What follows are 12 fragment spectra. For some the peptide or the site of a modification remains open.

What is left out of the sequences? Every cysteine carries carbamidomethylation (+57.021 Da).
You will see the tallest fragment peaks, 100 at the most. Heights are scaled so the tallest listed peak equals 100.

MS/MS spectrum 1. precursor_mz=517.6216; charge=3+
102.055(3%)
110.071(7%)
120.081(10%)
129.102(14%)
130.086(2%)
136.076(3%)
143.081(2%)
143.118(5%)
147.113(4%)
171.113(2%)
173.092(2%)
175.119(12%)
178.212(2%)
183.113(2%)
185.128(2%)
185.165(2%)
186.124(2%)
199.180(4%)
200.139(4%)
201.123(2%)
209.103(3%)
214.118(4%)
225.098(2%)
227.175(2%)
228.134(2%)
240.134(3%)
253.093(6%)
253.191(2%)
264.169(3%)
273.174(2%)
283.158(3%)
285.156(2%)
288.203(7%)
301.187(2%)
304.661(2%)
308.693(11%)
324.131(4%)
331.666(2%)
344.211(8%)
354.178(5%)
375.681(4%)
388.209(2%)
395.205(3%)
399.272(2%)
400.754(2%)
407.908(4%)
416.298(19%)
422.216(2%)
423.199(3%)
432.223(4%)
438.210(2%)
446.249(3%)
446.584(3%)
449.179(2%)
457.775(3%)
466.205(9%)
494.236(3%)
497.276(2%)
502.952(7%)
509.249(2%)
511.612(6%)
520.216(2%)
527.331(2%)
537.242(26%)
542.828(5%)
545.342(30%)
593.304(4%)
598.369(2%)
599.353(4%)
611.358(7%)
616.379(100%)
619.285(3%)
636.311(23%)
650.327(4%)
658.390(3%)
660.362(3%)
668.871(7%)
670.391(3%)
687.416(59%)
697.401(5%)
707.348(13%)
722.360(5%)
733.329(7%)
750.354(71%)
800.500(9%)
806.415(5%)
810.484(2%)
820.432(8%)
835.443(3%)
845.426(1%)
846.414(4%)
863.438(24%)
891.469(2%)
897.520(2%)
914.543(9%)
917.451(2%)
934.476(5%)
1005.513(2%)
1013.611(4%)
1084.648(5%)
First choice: unknown

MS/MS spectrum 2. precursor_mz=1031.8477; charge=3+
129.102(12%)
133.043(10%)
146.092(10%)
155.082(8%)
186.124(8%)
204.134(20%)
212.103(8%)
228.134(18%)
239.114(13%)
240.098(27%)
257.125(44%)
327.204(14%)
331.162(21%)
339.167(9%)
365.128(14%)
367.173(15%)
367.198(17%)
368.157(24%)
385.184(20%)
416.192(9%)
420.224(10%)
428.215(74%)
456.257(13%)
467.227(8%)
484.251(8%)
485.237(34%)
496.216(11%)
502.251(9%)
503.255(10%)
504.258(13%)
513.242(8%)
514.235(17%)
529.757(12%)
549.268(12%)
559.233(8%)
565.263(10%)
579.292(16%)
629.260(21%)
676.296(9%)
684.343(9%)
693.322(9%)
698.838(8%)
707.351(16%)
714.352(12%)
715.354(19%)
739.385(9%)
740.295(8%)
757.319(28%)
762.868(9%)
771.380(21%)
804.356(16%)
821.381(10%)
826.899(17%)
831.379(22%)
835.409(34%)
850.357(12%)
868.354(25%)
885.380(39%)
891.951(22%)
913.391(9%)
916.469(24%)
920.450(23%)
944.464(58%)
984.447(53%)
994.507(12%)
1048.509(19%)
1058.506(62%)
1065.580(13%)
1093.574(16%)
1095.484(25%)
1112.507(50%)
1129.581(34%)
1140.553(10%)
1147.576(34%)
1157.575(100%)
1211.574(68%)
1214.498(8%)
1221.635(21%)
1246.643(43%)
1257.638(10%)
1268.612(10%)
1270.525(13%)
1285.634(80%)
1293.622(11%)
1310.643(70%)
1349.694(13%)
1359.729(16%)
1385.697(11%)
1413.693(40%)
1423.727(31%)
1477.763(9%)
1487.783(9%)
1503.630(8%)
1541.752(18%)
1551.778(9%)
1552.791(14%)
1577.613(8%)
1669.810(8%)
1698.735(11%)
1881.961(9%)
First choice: DAIRNNM(ox)INVQQQQIVVQVQQDM(ox)YGK via the M+1 peak
Conf.: 99%
Other candidates: -
Modifications: oxidation on M7 and oxidation on M23 | Backbone bonds with an ion: 20 of 25
Annotated peaks: y2 = 204.134, y3 = 367.198, y4 = 514.235, y5 = 629.260, y6 = 757.319, y7 = 885.380, y8 = 984.447, y9 = 1112.507, y10 = 1211.574, y11 = 1310.643, y12 = 1423.727, y13 = 1551.778, b4 = 456.257, b6 = 684.343, b7 = 831.379, b7++ = 416.192, b8 = 944.464, b9 = 1058.506, b9++ = 529.757, b10 = 1157.575, b10++ = 579.292, b11 = 1285.634, b12 = 1413.693, b12++ = 707.351, b13 = 1541.752, b13++ = 771.380, b14 = 1669.810, b14++ = 835.409, b15++ = 891.951, b16 = 1881.961, y1-H2O = 129.102, y2-H2O = 186.124, y4-H2O = 496.216, y5-CH4SO = 565.263, y6-CH4SO = 693.322, y6-NH3 = 740.295, y7-CH4SO = 821.381, y7-NH3 = 868.354, y8-CH4SO = 920.450, y9-CH4SO = 1048.509, y9-NH3 = 1095.484, y10-CH4SO = 1147.576, y11-CH4SO = 1246.643, y11-NH3 = 1293.622, y12-CH4SO = 1359.729, y13-CH4SO = 1487.783, b9-CH4SO = 994.507, b10-CH4SO = 1093.574, b10-NH3 = 1140.553, b11-CH4SO = 1221.635, b11-NH3 = 1268.612, b12-CH4SO = 1349.694, b12-NH3++ = 698.838, b13-CH4SO = 1477.763, b13-NH3++ = 762.868, b14-NH3++ = 826.899, a8 = 916.469, a10 = 1129.581, a11 = 1257.638, a12 = 1385.697, internal IN = 228.134, internal QQ = 257.125, internal INV = 327.204, internal QQQ = 385.184, internal VQQQ = 484.251, internal QQQQ = 513.242, y13 isotope = 1552.791

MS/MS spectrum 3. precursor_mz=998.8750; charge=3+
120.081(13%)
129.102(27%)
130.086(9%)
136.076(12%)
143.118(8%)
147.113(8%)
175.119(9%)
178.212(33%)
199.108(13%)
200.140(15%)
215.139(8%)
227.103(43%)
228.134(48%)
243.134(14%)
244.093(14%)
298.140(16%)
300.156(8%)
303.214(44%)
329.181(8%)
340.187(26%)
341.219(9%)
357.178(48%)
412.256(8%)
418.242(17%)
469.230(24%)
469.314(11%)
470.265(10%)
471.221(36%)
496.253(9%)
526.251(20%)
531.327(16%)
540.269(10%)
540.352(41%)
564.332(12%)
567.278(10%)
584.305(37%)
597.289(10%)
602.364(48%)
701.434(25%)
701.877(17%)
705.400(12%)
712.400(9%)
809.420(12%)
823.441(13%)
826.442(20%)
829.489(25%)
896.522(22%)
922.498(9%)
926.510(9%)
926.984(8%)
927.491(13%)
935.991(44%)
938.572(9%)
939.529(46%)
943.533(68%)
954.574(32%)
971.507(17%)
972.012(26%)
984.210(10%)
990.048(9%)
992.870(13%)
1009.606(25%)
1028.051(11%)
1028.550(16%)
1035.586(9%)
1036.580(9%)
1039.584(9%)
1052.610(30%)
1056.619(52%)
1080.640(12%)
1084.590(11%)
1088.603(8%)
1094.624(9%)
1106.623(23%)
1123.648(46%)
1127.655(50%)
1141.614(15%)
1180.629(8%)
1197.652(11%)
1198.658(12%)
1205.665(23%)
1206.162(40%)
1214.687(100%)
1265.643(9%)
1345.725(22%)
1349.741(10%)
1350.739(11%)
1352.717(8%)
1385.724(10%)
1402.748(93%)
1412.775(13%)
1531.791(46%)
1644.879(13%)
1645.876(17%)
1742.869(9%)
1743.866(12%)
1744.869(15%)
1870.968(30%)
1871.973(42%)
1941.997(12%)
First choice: unidentified

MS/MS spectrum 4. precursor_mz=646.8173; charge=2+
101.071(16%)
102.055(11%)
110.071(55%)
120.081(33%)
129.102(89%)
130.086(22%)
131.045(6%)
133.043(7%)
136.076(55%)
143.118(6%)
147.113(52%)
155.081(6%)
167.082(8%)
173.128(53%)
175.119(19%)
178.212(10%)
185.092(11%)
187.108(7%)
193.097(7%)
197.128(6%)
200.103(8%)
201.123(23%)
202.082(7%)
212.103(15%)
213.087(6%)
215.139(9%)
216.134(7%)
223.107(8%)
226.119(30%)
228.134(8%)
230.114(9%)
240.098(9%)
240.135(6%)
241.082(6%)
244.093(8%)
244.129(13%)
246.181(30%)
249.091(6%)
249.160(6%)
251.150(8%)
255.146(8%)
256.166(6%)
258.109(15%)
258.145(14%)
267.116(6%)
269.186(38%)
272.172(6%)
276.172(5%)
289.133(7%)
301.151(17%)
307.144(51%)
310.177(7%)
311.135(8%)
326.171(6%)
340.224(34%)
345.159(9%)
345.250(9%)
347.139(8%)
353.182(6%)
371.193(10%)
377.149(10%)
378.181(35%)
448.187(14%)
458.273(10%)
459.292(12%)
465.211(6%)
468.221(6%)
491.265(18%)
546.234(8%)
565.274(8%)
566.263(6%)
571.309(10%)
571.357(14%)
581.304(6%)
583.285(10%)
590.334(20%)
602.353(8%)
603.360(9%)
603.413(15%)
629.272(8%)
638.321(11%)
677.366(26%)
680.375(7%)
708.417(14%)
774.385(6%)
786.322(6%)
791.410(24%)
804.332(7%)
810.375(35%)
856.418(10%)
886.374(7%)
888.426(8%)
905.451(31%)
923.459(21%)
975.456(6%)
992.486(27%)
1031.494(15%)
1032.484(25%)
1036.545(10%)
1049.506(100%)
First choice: (ac)-SLGSNNSMNVVK via the M+1 peak
Conf.: 90%
Other candidates: -
Modifications: acetylation on the N-terminus | Backbone bonds with an ion: 10 of 11
Annotated peaks: y1 = 147.113, y2 = 246.181, y3 = 345.250, y4 = 459.292, y5 = 590.334, y6 = 677.366, y7 = 791.410, y8 = 905.451, y9 = 992.486, y10 = 1049.506, y1-H2O = 129.102, y1-NH3 = 130.086, y7-NH3 = 774.385, y8-NH3 = 888.426, y9-NH3 = 975.456, y10-H2O = 1031.494, y10-NH3 = 1032.484, a1 = 102.055, a2 = 215.139, internal LGS-H2O = 240.135, internal LGS = 258.145, internal MNV = 345.159

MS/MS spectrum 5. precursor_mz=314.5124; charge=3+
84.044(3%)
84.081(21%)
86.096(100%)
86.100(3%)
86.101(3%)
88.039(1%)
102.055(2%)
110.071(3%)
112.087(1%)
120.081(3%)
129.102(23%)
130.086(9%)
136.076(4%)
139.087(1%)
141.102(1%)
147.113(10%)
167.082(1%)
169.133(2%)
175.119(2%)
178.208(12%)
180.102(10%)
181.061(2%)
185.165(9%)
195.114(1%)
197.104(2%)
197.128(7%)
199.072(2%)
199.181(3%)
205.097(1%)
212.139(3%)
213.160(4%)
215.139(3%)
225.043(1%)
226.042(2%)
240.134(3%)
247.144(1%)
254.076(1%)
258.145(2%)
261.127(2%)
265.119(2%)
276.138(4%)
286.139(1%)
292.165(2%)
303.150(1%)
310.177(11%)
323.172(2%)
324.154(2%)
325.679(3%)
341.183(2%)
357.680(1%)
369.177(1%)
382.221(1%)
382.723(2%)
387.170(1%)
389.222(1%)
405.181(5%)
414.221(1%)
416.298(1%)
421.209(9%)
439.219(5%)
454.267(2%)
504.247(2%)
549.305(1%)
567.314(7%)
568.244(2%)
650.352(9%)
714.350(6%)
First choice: IIM(ox)KEYK via the M+1 peak
Conf.: 99%
Other candidates: -
Modifications: oxidation on M3 | Backbone bonds with an ion: 6 of 6
Annotated peaks: y1 = 147.113, y2 = 310.177, y3 = 439.219, y4 = 567.314, y5 = 714.350, y5++ = 357.680, y6++ = 414.221, y1-H2O = 129.102, y1-NH3 = 130.086, y2-H2O = 292.165, y3-H2O = 421.209, y4-H2O = 549.305, y5-CH4SO = 650.352, y5-CH4SO++ = 325.679, y6-CH4SO++ = 382.221, a2 = 199.181, internal KE-H2O = 240.134, internal KE = 258.145, internal IM(ox) = 261.127, internal M(ox)K = 276.138, internal M(ox)KE-H2O = 387.170, internal IM(ox)K = 389.222, internal M(ox)KE = 405.181, internal M(ox)KEY = 568.244, imm E-H2O = 84.044, imm K-NH3 = 84.081, imm L/I = 86.096, imm E = 102.055, imm Y = 136.076, y6-CH4SO++ isotope = 382.723

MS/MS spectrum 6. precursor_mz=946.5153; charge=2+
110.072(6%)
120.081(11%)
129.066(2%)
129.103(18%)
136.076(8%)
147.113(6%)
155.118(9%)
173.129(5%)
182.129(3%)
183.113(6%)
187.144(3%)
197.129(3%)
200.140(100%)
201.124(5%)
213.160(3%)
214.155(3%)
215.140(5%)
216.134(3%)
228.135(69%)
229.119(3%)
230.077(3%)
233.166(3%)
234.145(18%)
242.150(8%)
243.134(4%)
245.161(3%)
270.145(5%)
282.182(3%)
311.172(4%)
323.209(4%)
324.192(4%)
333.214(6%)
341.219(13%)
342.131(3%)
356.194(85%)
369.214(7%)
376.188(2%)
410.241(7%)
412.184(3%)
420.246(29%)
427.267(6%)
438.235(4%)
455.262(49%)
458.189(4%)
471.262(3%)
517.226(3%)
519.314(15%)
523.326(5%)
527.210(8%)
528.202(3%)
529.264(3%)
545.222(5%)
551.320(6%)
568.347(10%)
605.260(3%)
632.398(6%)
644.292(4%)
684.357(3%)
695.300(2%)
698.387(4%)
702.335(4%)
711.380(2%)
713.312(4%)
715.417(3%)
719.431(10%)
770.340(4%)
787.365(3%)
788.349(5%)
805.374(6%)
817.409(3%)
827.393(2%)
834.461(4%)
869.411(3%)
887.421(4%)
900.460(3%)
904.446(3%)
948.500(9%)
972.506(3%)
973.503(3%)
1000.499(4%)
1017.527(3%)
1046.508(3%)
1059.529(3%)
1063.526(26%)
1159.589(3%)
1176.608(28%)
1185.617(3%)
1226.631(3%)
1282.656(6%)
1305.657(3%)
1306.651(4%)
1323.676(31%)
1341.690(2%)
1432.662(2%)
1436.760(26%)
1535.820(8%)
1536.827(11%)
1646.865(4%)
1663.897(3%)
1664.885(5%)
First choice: no confident match

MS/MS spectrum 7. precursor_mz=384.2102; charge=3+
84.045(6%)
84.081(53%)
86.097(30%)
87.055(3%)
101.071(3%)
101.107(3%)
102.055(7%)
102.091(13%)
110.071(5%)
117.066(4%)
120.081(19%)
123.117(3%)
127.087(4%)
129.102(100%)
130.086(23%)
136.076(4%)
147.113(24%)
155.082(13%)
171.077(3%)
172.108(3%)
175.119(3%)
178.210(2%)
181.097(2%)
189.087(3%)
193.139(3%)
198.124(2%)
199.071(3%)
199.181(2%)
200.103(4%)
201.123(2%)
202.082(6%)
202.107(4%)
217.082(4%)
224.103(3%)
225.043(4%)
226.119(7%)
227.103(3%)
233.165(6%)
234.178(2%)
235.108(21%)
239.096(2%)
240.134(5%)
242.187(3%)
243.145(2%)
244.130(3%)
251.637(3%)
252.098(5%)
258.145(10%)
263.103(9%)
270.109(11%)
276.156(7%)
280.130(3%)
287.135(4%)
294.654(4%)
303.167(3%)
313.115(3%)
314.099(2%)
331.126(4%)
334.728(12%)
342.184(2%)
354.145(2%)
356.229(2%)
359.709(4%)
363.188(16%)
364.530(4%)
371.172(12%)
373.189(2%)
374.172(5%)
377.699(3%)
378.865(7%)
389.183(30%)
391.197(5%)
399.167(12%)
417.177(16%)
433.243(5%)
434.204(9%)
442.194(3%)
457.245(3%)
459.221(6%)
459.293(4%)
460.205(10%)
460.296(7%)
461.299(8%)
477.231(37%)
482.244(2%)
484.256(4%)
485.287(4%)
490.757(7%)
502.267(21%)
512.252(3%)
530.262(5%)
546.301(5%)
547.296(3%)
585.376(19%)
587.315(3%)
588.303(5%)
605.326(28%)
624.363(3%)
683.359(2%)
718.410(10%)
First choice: (ac)-KDFIKNSEK
Conf.: 98%
Other candidates: -
Modifications: acetylation on the N-terminus | Backbone bonds with an ion: 8 of 8
Annotated peaks: y1 = 147.113, y2 = 276.156, y3 = 363.188, y4 = 477.231, y5 = 605.326, y5++ = 303.167, y6 = 718.410, y6++ = 359.709, y7++ = 433.243, y8++ = 490.757, y1-H2O = 129.102, y1-NH3 = 130.086, y4-H2O = 459.221, y4-NH3 = 460.205, y5-H2O = 587.315, y5-NH3 = 588.303, y5-NH3++ = 294.654, y8-NH3++ = 482.244, a2 = 258.145, internal NSE-H2O = 313.115, internal NSE = 331.126, internal IKN = 356.229, imm E-H2O = 84.045, imm K-NH3 = 84.081, imm L/I = 86.097, imm N = 87.055, imm K = 101.107, imm E = 102.055, imm F = 120.081

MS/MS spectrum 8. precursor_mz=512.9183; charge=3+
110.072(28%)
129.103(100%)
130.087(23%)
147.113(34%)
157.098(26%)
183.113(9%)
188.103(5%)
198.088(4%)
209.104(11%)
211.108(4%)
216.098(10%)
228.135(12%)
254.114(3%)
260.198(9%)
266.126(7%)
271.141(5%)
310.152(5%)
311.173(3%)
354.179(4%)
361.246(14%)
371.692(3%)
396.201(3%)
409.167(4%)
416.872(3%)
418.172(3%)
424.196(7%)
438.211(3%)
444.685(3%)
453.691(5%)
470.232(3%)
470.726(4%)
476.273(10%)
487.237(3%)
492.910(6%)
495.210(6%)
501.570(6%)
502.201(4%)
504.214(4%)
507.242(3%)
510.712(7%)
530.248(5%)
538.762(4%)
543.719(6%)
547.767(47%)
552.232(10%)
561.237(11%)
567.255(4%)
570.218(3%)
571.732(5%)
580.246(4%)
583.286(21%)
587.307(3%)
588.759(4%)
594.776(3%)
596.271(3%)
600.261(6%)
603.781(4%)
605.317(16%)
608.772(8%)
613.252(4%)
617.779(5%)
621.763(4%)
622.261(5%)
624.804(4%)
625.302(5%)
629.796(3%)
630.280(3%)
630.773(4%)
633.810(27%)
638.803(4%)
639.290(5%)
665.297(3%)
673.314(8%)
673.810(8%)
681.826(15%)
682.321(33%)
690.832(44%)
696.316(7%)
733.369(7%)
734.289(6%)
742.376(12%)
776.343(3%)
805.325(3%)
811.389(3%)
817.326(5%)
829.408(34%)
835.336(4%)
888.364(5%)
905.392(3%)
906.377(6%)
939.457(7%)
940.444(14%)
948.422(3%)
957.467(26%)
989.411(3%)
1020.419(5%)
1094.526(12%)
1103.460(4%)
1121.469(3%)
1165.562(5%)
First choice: (ac)-LNTAHQSHEDTIK via the M+1 peak
Conf.: 75%
Other candidates: (ac)-LN(deam)TAHQSHEDTIK 10%
Deamidation and a 13C precursor both add about 1 Da.
Annotated peaks for the leading candidate: y1 = 147.113, y2 = 260.198, y3 = 361.246, y4 = 476.273, y5 = 605.317, y6 = 742.376, y6++ = 371.692, y7 = 829.408, y8 = 957.467, y9 = 1094.526, y9++ = 547.767, y10 = 1165.562, y10++ = 583.286, y11++ = 633.810, y12++ = 690.832, b6++ = 354.179, y1-H2O = 129.103, y1-NH3 = 130.087, y5-H2O = 587.307, y8-H2O = 939.457, y8-NH3 = 940.444, y8-H2O++ = 470.232, y8-NH3++ = 470.726, y9-H2O++ = 538.762, y11-H2O++ = 624.804, y11-NH3++ = 625.302, y12-H2O++ = 681.826, y12-NH3++ = 682.321, internal NT-CO = 188.103, internal NT-H2O = 198.088, internal AH = 209.104, internal NT = 216.098, internal HQ = 266.126, internal TAH = 310.152, internal NTAH = 424.196, internal TAHQ = 438.211, imm H = 110.072

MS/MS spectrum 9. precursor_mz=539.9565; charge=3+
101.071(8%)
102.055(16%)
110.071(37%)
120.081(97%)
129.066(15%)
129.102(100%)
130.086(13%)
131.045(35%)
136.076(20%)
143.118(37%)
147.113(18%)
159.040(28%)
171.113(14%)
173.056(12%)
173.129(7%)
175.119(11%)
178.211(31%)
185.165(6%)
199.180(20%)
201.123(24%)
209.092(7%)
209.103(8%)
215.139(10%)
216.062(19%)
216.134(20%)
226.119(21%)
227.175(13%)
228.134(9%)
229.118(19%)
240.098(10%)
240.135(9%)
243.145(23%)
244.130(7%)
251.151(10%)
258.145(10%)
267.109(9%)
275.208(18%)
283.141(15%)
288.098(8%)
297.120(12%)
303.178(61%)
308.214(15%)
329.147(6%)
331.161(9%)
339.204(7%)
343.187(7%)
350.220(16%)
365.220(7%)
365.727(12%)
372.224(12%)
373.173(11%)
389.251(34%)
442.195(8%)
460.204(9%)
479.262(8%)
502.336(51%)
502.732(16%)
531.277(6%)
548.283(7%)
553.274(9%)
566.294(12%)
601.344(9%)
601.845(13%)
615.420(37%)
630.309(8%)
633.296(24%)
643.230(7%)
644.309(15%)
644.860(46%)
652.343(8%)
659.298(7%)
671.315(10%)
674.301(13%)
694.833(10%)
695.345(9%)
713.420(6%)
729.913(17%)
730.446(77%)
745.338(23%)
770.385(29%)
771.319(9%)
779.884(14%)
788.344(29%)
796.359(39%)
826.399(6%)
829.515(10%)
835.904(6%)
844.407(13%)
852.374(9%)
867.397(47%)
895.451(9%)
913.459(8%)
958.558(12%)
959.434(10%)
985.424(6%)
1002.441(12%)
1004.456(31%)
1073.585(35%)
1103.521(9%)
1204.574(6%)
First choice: (ac)-DGLSKDEVDLLNKK via the M+2 peak
Conf.: 99%
Other candidates: -
Modifications: acetylation on the N-terminus | Backbone bonds with an ion: 12 of 13
Annotated peaks: y1 = 147.113, y2 = 275.208, y3 = 389.251, y4 = 502.336, y5 = 615.420, y5++ = 308.214, y6 = 730.446, y6++ = 365.727, y7 = 829.515, y8 = 958.558, y9 = 1073.585, y10++ = 601.344, y11++ = 644.860, y13++ = 729.913, y1-H2O = 129.102, y1-NH3 = 130.086, y3-NH3 = 372.224, y6-NH3 = 713.420, internal GLS-H2O = 240.135, internal GLS = 258.145, internal SKD = 331.161, internal KDE = 373.173, internal SKDE = 460.204, imm E = 102.055, y10++ isotope = 601.845

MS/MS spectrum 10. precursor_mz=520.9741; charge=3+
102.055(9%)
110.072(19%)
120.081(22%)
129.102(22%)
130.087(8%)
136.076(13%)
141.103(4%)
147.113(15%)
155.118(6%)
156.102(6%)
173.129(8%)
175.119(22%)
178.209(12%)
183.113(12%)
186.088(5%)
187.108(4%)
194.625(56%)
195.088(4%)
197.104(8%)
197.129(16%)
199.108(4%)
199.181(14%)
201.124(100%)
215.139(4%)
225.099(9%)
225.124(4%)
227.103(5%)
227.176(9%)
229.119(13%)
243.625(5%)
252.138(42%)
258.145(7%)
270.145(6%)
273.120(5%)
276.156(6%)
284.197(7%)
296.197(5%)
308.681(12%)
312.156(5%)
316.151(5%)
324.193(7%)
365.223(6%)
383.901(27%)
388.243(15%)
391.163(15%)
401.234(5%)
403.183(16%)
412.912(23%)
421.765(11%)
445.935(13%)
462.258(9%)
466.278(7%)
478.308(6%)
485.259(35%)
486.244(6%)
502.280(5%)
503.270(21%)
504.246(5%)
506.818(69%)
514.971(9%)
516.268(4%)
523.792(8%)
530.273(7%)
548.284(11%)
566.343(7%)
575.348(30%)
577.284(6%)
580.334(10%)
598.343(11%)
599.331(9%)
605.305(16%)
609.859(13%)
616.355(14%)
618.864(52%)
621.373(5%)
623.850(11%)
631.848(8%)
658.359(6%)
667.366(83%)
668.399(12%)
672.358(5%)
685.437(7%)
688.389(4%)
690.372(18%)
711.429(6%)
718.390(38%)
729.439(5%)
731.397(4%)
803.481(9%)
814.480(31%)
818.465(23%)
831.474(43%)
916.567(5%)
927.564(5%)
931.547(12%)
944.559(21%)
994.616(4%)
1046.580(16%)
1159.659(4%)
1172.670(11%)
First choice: (pyro)-QIVSHGIIILN(deam)GRR via the M+1 peak
Conf.: 99%
Other candidates: -
Modifications: cyclisation to pyroglutamate on the N-terminus and deamidation on N11 | Backbone bonds with an ion: 11 of 13
Annotated peaks: y1 = 175.119, y3 = 388.243, y3++ = 194.625, y4 = 503.270, y4++ = 252.138, y5 = 616.355, y5++ = 308.681, y6 = 729.439, y6++ = 365.223, y7++ = 421.765, y8++ = 478.308, y9++ = 506.818, y10++ = 575.348, y11++ = 618.864, y11+++ = 412.912, y12++ = 668.399, y12+++ = 445.935, b2 = 225.124, b3 = 324.193, b5 = 548.284, b6 = 605.305, b7 = 718.390, b8 = 831.474, b9 = 944.559, b11 = 1172.670, y4-H2O = 485.259, y4-NH3 = 486.244, y4-NH3++ = 243.625, y5-NH3 = 599.331, y11-H2O++ = 609.859, b5-H2O = 530.273, a2 = 197.129, a3 = 296.197, a8 = 803.481, a9 = 916.567, internal VS = 187.108, internal HG = 195.088, internal SH-CO = 197.104, internal II-CO = 199.181, internal LN(deam)-CO = 201.124, internal SH = 225.099, internal II = 227.176, internal LN(deam) = 229.119, internal GII = 284.197, imm H = 110.072

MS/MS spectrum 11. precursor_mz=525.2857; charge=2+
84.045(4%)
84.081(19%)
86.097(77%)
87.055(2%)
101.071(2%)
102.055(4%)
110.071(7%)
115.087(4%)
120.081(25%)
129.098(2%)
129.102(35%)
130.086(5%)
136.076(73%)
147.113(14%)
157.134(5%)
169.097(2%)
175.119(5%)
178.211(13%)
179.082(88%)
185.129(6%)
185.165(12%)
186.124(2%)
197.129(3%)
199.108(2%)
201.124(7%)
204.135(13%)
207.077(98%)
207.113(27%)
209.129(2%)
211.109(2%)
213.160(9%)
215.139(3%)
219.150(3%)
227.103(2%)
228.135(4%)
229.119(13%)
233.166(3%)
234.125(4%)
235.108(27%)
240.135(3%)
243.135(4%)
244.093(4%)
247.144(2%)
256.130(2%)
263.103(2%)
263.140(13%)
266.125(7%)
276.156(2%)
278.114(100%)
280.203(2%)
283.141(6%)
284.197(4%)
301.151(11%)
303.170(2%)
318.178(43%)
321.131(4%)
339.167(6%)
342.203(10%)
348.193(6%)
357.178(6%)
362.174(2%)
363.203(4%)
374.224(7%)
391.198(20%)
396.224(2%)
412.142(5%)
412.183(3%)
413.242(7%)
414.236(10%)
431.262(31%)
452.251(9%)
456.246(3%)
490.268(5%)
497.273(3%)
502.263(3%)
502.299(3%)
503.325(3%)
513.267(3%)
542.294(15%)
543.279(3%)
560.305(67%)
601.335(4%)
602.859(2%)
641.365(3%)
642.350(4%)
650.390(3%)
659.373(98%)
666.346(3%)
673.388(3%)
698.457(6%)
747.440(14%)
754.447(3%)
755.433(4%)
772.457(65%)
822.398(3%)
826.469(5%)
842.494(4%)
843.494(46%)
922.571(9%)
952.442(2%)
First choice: (ac)-YALVEINGK via the M+1 peak
Conf.: 90%
Other candidates: -
Modifications: acetylation on the N-terminus | Backbone bonds with an ion: 8 of 8
Annotated peaks: y1 = 147.113, y2 = 204.135, y3 = 318.178, y4 = 431.262, y5 = 560.305, y6 = 659.373, y7 = 772.457, y8 = 843.494, y1-H2O = 129.102, y1-NH3 = 130.086, y2-H2O = 186.124, y3-NH3 = 301.151, y4-NH3 = 414.236, y5-H2O = 542.294, y5-NH3 = 543.279, y6-H2O = 641.365, y6-NH3 = 642.350, y7-H2O = 754.447, y7-NH3 = 755.433, y8-NH3 = 826.469, y8-H2O++ = 413.242, internal AL-CO = 157.134, internal AL = 185.129, internal LV-CO = 185.165, internal VE-CO = 201.124, internal VE-H2O = 211.109, internal LV = 213.160, internal EI-CO = 215.139, internal IN = 228.135, internal VE = 229.119, internal EI = 243.135, internal ALV = 284.197, internal EIN-H2O = 339.167, internal LVE = 342.203, internal EIN = 357.178, internal VEIN = 456.246, imm E-H2O = 84.045, imm K-NH3 = 84.081, imm L/I = 86.097, imm N = 87.055, imm E = 102.055, imm Y = 136.076

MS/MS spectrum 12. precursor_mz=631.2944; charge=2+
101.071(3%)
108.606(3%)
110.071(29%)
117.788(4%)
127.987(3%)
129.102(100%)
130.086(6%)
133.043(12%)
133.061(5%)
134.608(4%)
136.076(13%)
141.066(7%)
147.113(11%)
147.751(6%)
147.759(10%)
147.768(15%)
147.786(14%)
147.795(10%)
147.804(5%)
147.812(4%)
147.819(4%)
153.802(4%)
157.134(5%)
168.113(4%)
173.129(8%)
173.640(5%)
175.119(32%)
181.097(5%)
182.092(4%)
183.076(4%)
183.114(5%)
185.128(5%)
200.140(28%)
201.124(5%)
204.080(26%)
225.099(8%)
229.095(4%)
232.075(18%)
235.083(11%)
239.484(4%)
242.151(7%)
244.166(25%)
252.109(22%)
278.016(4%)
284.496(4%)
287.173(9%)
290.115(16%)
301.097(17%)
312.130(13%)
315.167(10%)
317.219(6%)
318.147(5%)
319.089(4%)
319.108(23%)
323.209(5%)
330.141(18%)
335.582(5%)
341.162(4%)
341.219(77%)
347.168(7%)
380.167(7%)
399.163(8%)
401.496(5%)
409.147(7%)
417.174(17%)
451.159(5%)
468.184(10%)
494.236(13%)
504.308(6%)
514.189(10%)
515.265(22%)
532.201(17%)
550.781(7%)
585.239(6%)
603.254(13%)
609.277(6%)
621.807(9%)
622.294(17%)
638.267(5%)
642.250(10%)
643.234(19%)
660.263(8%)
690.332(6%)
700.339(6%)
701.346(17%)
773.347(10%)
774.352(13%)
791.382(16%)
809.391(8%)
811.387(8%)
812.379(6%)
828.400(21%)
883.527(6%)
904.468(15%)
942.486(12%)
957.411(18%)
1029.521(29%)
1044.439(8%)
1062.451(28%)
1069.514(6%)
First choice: AKSW(ox)IQN(deam)SHSS
Conf.: 99%
Other candidates: -
Modifications: oxidation on W4 and deamidation on N7 | Backbone bonds with an ion: 8 of 10
Annotated peaks: y3 = 330.141, y4 = 417.174, y5 = 532.201, y6 = 660.263, y7 = 773.347, y9 = 1062.451, b2 = 200.140, b3 = 287.173, b9 = 1069.514, y3-H2O = 312.130, y4-H2O = 399.163, y5-H2O = 514.189, y6-H2O = 642.250, y6-NH3 = 643.234, y8-H2O = 957.411, y9-H2O = 1044.439, b2-NH3 = 183.114, b7-NH3 = 828.400, p-H2O++ = 622.294, internal QN(deam)SH = 468.184, imm Q = 101.071, imm H = 110.071

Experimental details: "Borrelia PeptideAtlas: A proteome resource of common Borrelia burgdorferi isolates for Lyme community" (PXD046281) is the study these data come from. The sample material stems from Borreliella burgdorferi. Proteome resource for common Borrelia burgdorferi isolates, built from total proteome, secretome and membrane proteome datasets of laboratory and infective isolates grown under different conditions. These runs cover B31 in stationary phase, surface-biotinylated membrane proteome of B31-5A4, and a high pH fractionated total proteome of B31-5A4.